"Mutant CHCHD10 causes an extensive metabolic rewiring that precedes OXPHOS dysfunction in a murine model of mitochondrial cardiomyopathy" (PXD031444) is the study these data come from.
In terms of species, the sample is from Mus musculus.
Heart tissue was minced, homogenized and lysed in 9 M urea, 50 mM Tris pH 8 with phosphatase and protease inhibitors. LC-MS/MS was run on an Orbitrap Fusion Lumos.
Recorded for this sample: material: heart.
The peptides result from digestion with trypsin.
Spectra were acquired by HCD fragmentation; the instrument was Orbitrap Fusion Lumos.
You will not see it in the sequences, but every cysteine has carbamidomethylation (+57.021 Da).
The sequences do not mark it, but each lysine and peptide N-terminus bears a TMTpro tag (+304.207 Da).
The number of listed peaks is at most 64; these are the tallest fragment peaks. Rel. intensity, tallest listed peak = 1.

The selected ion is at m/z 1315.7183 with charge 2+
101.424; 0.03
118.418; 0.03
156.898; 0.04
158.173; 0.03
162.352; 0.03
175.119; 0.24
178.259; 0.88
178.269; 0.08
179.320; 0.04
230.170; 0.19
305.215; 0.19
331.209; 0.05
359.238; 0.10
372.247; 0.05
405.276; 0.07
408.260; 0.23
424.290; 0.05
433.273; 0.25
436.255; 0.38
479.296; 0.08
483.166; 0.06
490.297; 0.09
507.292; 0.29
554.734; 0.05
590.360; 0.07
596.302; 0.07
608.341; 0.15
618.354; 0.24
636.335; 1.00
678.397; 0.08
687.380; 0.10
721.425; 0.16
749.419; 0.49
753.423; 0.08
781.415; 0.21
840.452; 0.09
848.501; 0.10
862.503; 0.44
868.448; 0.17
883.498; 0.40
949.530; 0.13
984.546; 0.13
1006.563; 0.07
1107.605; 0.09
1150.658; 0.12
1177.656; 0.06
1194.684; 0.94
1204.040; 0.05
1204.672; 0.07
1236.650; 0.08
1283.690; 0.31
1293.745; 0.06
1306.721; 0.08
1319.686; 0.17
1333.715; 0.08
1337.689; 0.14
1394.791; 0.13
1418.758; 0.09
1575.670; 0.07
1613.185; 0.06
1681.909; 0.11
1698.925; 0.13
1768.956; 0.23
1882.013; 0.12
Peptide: MAEILSGTETVPLTPVAQEALR (prob. 90%)
Mods: only the fixed ones | Explained intensity: 65% | Bonds covered: 16 of 21 | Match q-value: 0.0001 | Protein match: Titin (Ttn, A2ASS6) | Residues: 33703-33724 | Precursor neutral mass: 2629.422 Da | Stretches of unproven order: P12-L13, P15-V16, A17-E19, A20-L21
Fragment annotation:
b3: 636.335
y11: 1194.684
b4: 749.419
b5: 862.503
y8: 883.498
b1: 436.255
b2: 507.292
y1: 175.119
y17: 1768.956
a1: 408.260
cleaved tag: 305.215
b10-H2O: 1319.686
a4: 721.425
a3: 608.341
b10: 1337.689
y9: 984.546
b6: 949.530
y13: 1394.791
y18: 1882.013
y16: 1681.909
y3: 359.238
y6: 687.380
b8: 1107.605
b11-H2O: 1418.758
a2: 479.296
y14-H2O^2: 753.423
precursor-H2O^2: 1306.721
b9: 1236.650
internal-PVAQEA: 596.302
b7: 1006.563
y11-NH3: 1177.656
y12: 1293.745